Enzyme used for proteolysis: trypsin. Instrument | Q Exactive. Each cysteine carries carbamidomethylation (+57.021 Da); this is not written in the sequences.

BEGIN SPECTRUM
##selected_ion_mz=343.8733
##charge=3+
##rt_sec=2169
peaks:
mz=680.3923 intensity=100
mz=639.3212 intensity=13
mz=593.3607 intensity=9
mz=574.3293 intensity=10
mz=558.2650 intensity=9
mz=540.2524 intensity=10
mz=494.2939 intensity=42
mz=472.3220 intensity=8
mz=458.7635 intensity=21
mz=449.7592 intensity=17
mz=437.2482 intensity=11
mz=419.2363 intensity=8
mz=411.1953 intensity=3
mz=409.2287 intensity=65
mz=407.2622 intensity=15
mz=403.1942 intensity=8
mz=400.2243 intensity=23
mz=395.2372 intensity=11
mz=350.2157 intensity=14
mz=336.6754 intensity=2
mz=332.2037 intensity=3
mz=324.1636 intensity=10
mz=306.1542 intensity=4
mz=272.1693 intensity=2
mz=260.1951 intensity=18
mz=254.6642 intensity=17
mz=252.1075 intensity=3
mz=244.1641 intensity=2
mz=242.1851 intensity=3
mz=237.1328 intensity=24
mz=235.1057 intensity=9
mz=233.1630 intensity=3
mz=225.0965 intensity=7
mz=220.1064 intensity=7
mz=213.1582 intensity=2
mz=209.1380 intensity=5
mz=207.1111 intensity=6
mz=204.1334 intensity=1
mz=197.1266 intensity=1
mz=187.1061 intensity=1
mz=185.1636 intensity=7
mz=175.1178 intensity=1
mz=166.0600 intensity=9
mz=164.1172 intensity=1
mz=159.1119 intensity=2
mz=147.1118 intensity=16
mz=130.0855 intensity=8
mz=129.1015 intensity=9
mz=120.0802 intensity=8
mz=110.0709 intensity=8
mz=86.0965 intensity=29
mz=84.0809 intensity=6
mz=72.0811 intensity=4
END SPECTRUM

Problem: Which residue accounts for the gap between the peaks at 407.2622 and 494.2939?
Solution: Spacing 87.0317 -> serine (S), residue mass 87.0320.

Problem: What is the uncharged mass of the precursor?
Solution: That works out to 1028.598 Da: (m/z − 1.00728) × 3.

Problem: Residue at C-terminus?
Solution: Lysine (K).

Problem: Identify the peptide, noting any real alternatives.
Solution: LVHSVSFLK
Confidence: 0.99

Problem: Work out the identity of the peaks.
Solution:
- 72.0811: imm V
- 84.0809: imm K-NH3
- 86.0965: imm L/I
- 110.0709: imm H
- 120.0802: imm F
- 129.1015: y1-H2O
- 130.0855: y1-NH3
- 147.1118: y1
- 159.1119: internal-SV-CO
- 185.1636: a2
- 187.1061: internal-SV
- 204.1334: y3^2+
- 207.1111: internal-SF-CO
- 209.1380: internal-VH-CO
- 213.1582: b2
- 225.0965: internal-HS
- 235.1057: internal-SF
- 237.1328: internal-VH
- 242.1851: y2-H2O
- 260.1951: y2
- 306.1542: internal-VHS-H2O
- 324.1636: internal-VHS
- 332.2037: b3-H2O
- 350.2157: b3
- 400.2243: y7-H2O^2+
- 407.2622: y3
- 409.2287: y7^2+
- 411.1953: internal-HSVS
- 419.2363: b4-H2O
- 437.2482: b4
- 449.7592: y8-H2O^2+
- 458.7635: y8^2+
- 494.2939: y4
- 593.3607: y5
- 680.3923: y6

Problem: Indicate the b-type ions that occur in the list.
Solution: b2, b3 and b4.

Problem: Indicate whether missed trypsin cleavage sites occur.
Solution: None present.